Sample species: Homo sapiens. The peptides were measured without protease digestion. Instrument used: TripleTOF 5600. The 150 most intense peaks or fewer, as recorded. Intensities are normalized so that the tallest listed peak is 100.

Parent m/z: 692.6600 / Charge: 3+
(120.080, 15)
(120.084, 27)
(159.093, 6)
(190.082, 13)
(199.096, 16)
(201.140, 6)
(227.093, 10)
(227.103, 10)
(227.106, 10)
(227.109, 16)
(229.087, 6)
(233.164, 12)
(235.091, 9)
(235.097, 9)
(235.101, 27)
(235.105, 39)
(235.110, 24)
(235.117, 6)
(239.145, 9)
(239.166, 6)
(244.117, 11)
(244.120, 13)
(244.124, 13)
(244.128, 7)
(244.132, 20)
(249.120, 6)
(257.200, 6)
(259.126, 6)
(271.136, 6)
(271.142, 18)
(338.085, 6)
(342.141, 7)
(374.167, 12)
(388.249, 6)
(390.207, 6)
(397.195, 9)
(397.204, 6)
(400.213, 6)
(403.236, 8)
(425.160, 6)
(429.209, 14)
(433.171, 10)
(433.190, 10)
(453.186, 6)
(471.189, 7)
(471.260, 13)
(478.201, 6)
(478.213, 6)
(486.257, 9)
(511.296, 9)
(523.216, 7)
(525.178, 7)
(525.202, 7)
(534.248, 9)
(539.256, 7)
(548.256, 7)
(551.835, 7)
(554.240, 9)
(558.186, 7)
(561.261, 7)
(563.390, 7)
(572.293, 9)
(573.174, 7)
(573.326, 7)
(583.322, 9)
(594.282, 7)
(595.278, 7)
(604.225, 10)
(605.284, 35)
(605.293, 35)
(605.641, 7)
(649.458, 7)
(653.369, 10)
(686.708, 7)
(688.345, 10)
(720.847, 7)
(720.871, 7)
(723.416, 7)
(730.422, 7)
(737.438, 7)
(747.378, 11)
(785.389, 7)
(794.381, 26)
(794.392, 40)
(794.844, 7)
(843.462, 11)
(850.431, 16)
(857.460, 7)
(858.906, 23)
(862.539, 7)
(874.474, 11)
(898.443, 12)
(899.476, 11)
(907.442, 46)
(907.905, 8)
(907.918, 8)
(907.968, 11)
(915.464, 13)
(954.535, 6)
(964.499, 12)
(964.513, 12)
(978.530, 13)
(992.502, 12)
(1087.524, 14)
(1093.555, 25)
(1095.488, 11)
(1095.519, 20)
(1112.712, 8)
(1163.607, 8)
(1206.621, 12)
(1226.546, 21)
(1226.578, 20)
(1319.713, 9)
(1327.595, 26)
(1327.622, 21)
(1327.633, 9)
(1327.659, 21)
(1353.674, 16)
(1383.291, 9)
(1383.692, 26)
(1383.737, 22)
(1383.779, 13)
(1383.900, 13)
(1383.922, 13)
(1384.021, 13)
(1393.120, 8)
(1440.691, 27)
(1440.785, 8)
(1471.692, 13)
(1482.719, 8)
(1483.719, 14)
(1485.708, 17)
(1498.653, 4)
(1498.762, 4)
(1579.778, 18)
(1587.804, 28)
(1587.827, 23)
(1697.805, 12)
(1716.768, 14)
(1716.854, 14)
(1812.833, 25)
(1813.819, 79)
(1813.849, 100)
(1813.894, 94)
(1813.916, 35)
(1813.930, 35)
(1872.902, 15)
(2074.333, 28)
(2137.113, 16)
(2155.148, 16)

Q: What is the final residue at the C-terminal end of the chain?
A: Aspartate (D)

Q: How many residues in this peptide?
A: It has 17 residues.

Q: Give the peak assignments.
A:
  235.091 y2
  478.213 y4
  964.499 y8
  1095.519 y9
  548.256 y9(2+)
  1226.578 y10
  1327.622 y11
  1440.691 y12
  720.847 y12(2+)
  1587.804 y13
  794.392 y13(2+)
  1716.854 y14
  858.906 y14(2+)
  1813.849 y15
  907.442 y15(2+)
  605.293 y15(3+)
  850.431 b7
  539.256 y9-18(2+)
  605.284 y10-17(2+)
  785.389 y13-18(2+)
  898.443 y15-18(2+)
  342.141 b3-18
  471.189 b4-18
  235.110 a2
  374.167 int. FPE
  390.207 int. EFL
  120.080 Imm-F

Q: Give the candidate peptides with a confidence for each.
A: DFPEFLTMMARKMKDTD
Assignment confidence: secure, 99%